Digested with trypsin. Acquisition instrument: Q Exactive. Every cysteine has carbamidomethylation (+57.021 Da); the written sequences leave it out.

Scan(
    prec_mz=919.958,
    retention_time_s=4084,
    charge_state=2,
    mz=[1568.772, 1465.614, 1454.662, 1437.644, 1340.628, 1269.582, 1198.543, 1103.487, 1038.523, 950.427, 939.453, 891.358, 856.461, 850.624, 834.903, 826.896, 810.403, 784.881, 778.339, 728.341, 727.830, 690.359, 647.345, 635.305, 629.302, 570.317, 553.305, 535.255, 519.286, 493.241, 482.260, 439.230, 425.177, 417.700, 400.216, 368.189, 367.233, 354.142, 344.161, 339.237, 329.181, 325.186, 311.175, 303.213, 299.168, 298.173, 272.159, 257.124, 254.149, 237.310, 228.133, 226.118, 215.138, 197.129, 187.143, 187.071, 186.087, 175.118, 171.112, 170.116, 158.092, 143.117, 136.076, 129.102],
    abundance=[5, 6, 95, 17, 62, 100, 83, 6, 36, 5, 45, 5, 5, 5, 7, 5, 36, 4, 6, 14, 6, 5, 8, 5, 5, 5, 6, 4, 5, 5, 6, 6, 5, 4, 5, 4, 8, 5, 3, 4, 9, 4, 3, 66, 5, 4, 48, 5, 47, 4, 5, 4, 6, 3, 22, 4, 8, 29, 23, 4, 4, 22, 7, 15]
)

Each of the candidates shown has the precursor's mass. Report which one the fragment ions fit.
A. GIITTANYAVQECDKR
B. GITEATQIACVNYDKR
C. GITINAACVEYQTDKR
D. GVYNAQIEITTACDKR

C; GITINAACVEYQTDKR. How many b and y ions does each candidate match? 6 for A, 5 for B, 17 for C and 2 for D.

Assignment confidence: near certain, 99%
What each peak is: Y immonium at 136.076, a2 at 143.117, y1-NH3 at 158.092, b2 at 171.112, y1 at 175.118, NA internal at 186.087, IT-CO internal at 187.143, IT-H2O internal at 197.129, IT internal at 215.138, IN internal at 228.133, b3-H2O at 254.149, NAA internal at 257.124, b3 at 272.159, INA internal at 299.168, y2 at 303.213, TIN internal at 329.181, b4-H2O at 367.233, TINA internal at 400.216, b5-NH3 at 482.260, y4 at 519.286, b6-NH3 at 553.305, b6 at 570.317, y10 2+ at 635.305, y5 at 647.345, y12 2+ at 727.830, y6 at 810.403, y14 2+ at 834.903, y7 at 939.453, y8 at 1038.523, y9 at 1198.543, y10 at 1269.582, y11 at 1340.628, y12-NH3 at 1437.644, y12 at 1454.662